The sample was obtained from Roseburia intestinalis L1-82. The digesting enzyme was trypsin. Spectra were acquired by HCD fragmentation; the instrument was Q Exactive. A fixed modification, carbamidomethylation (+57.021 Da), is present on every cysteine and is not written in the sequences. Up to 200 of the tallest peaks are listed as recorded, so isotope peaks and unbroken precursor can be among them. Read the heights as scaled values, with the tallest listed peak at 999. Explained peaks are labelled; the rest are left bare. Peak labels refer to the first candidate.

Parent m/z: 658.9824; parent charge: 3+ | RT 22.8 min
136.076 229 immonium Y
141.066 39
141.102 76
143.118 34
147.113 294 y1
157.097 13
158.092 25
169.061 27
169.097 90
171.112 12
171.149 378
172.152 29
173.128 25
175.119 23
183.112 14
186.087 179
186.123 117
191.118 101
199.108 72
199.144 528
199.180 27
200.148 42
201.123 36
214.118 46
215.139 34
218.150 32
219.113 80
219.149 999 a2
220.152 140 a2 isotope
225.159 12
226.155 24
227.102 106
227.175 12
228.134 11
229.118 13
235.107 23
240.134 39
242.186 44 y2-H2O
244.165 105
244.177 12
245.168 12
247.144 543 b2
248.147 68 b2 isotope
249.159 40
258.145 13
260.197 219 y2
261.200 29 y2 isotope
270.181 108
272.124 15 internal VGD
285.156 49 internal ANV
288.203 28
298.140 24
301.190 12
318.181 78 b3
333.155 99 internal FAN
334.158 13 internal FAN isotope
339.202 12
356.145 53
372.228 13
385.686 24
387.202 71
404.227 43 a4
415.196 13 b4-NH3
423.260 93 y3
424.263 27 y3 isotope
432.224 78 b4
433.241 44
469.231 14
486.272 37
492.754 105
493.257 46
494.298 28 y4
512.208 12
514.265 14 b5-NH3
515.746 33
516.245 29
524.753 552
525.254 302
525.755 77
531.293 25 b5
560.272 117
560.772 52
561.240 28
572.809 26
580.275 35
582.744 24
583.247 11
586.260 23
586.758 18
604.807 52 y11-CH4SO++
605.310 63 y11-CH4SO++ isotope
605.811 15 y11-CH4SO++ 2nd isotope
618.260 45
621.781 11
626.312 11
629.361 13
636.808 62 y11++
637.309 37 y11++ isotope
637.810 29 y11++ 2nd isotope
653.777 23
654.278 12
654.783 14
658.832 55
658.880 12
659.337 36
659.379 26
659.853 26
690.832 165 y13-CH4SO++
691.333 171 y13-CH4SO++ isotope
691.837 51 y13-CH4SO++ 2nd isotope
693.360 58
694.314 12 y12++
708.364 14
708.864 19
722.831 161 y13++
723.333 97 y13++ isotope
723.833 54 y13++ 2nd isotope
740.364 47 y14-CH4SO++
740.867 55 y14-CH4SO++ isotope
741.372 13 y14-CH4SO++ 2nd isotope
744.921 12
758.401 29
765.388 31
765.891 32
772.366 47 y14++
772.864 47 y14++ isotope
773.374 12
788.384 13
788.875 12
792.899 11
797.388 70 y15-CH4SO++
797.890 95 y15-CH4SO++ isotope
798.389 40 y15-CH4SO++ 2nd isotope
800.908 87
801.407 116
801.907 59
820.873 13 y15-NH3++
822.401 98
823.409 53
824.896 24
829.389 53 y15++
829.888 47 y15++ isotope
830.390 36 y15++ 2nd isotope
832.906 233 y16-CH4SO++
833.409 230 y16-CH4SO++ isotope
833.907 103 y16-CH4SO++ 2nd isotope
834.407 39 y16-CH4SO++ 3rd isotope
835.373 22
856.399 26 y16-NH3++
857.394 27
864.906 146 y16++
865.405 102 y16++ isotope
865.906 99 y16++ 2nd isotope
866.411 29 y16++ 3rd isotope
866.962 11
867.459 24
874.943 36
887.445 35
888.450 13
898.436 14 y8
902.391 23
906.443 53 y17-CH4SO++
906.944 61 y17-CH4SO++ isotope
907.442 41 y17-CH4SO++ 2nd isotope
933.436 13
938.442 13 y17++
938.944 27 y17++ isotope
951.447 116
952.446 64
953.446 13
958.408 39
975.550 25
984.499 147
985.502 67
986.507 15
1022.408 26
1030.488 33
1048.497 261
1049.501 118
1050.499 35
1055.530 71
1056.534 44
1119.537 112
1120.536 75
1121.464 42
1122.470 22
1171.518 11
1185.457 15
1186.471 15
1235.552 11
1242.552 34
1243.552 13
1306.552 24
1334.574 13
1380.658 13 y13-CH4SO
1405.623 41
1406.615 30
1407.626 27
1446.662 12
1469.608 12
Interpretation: VFANVGDAM(+15.99)REGM(+15.99)AAYIK
How sure: good
Also possible: nothing close
Molecular formula: C85H135N23O27S2
Precursor error: -4.3 ppm
Explained intensity: 45%
Taxon: Roseburia intestinalis
Neutral mass: 1973.925 Da
Stretches of unproven order: A8-R10, E11-A14
Looks chimeric with: VVAPEELM(+15.99)NTAK (2+), giving 199.14 b2, 218.15 y2, 270.18 b3, 433.24 y4, 580.28 y5, 693.36 y6, 822.40 y7, 951.45 y8, 1048.50 y9, 1119.54 y10